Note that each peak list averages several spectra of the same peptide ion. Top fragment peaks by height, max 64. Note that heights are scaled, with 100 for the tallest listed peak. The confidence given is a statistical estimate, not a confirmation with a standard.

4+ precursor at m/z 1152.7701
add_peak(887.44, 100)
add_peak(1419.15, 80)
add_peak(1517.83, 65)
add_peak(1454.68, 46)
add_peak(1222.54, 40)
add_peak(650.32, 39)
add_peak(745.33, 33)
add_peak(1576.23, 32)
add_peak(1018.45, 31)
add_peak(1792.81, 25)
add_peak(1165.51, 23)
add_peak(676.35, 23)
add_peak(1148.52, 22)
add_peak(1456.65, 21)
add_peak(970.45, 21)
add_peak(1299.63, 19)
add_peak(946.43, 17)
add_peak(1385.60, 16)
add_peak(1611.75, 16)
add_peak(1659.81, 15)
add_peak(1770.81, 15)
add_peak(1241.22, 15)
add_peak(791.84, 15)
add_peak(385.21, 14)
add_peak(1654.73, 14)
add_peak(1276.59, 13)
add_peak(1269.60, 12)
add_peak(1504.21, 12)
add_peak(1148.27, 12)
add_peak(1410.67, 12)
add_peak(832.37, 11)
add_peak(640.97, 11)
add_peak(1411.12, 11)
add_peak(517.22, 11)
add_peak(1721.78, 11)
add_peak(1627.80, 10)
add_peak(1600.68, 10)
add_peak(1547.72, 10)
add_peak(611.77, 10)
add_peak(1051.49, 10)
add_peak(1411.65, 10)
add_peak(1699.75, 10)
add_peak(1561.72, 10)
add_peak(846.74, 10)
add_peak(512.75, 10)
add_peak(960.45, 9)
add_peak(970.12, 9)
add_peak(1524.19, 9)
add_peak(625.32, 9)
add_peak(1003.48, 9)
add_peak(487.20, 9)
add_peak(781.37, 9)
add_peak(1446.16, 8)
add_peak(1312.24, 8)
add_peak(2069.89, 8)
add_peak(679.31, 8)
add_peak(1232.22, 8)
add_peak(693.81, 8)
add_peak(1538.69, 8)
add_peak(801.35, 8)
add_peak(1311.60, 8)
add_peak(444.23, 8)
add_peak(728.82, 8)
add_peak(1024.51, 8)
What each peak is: y6 676.35, y8 887.44, y8++ 444.23, y9 1024.51, y9++ 512.75, y12 1299.63, y12++ 650.32, y14 1561.72, y14++ 781.37, y17++ 960.45, y26+++ 970.45, y27+++ 1003.48, y29+++ 1051.49, y32+++ 1148.52, b4 517.22, b6 745.33, b7 832.37, b8 1018.45, b9 1165.51, b10 1222.54, b10++ 611.77, b11 1385.60, b12 1456.65, b12++ 728.82, b14 1600.68, b15 1699.75, b16 1770.81, b19 2069.89, b27++ 1524.19, b32++ 1792.81, b33+++ 1241.22, b35+++ 1311.60, y25-NH3++ 1411.12, y26-H2O++ 1446.16, b14-H2O++ 791.84, p-H2O++++ 1148.27
ID: MRNDIDSWFGYAGSVAPSDIYN[+0.9840]LDRSDFDFGAHPNPSGPYR 90%
Mods: deamidation on N22 | Share of listed intensity explained: 57% | Cleavages seen: 18 of 40 | Order not shown by the fragments: M1-D4, I5-D6, G13-S14, P17-D19, I20-D24, R25-D27, F28-D29, F30-A32, P34-N35, P36-R41

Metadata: The origin of the sample is Escherichia coli. Fragmented using HCD.